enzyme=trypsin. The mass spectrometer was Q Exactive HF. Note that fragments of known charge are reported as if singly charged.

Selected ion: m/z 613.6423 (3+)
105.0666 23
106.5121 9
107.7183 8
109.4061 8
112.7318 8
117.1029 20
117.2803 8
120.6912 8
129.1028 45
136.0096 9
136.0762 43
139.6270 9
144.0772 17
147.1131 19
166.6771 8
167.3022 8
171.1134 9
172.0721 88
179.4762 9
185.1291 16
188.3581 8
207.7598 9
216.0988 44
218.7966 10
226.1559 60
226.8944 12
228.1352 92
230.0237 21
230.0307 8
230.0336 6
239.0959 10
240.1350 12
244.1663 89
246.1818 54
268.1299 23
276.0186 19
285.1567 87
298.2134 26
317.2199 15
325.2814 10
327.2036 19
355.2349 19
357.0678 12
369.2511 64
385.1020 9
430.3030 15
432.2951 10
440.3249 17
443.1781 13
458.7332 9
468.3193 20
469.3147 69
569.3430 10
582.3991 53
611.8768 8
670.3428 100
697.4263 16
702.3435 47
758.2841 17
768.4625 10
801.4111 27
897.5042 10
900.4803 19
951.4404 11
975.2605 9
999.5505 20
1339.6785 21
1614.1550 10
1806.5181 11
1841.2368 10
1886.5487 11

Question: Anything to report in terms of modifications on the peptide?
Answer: No reportable modification.

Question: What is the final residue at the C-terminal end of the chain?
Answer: Lysine, i.e. K.

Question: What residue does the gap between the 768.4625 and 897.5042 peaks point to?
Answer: A difference of 129.0417 is observed; it matches glutamate (E), residue mass 129.0426.

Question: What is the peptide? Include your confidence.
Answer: NGLSQPSEEEADIPKPK 99%

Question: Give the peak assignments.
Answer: 129.1028: y1-H2O, 144.0772: a2, 147.1131: y1, 172.0721: b2, 226.1559: y2-H2O, 244.1663: y2, 268.1299: b3-NH3, 285.1567: b3, 355.2349: y3-NH3, 443.1781: int(PSEE), 469.3147: y4, 582.3991: y5, 670.3428: y12++, 697.4263: y6, 768.4625: y7, 897.5042: y8, 1339.6785: y12